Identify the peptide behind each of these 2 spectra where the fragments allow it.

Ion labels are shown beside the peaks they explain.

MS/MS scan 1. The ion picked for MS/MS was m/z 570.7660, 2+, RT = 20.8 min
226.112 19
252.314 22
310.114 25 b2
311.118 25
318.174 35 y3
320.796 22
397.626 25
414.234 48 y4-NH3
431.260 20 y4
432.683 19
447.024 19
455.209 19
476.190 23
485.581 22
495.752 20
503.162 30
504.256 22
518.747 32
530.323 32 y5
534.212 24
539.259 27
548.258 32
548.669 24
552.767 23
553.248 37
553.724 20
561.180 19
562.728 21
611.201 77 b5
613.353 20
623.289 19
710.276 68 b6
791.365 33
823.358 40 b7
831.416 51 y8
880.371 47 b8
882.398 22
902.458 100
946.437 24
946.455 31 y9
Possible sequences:
- (+57.02)-HDGEDVLGNK 60%
- H(+57.02)DGEDVLGNK 30%
The peaks do not settle the modification site.
Observed mass: 1139.517 Da

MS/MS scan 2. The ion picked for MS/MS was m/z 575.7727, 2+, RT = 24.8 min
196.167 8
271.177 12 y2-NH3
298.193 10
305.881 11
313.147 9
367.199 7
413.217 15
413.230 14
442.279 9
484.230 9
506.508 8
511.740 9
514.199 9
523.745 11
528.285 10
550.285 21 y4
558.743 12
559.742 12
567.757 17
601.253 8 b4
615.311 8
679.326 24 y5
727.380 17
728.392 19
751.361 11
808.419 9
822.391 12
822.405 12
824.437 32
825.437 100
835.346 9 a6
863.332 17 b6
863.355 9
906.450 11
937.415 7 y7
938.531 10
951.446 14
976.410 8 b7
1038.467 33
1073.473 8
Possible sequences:
- (+57.02)-REEEMMIR 75%
Observed mass: 1149.531 Da

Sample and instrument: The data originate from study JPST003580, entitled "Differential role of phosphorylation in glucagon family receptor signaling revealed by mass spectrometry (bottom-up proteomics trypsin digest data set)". Sampled organism(s): Homo sapiens. Sample details: strain: FreeStyle 293-F; material: cells; treatment: biotinylated GCGR antagonist; dose: 1 µM; time: 10 min. The peptides result from digestion with trypsin.